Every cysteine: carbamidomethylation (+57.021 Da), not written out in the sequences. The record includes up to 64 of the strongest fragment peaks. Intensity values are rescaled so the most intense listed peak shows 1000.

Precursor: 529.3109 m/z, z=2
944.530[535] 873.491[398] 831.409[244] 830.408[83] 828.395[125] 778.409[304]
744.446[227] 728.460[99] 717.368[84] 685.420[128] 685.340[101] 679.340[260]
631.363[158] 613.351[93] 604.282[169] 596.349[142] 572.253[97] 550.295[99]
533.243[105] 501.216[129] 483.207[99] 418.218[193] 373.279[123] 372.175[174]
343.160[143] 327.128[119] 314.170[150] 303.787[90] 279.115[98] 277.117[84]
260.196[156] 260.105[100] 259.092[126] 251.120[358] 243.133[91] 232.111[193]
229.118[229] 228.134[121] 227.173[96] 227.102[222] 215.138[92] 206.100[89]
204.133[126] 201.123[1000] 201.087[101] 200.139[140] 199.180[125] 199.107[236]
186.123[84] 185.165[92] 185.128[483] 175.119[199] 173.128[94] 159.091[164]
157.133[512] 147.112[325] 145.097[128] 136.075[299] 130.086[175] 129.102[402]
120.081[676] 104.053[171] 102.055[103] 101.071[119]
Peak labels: {"147.112": "y1 +K", "260.196": "y2 +L", "373.279": "y3 +I", "631.363": "y5 +EE", "744.446": "y6 +L", "873.491": "y7 +E", "944.530": "y8 +A", "185.128": "b2 +IA", "314.170": "b3 +E", "685.340": "b6 +LEE", "129.102": "y1-H2O", "130.086": "y1-NH3", "613.351": "y5-H2O", "157.133": "a2", "372.175": "ELE internal", "501.216": "ELEE internal", "102.055": "imm(E)"}
Sequence: IAELEEILK (99%)
Monoisotopic mass: 1056.6067 Da | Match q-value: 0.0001 | Source protein: Centrosomal protein of 290 kDa-like (LOC116302632, A0A6P8IMQ0) | Location: 2089-2097 | Neutral mass: 1056.607 Da

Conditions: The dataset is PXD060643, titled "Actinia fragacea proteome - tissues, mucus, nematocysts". This sample is of Actinia fragacea origin. The sample: material: nematocysts; extract: SDT buffer protein extract, trypsin digest. Enzymatic digestion was performed using trypsin. Instrument of acquisition: Q Exactive HF.